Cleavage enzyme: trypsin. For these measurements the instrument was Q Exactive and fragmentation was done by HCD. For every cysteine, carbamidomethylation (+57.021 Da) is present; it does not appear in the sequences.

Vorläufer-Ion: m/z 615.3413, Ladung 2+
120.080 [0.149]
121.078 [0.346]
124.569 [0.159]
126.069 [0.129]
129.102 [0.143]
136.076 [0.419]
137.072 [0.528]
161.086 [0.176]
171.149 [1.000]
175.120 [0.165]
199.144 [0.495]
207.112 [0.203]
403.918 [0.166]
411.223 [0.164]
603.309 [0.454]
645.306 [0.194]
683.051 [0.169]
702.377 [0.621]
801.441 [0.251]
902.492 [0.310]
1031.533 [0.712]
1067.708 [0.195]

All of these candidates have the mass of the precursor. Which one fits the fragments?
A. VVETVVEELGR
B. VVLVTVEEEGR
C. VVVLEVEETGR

A

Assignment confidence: 99%
Annotated peaks: 171.149 = a2; 175.120 = y1; 199.144 = b2; 411.223 = b4-H2O; 603.309 = y5; 702.377 = y6; 801.441 = y7; 902.492 = y8; 1031.533 = y9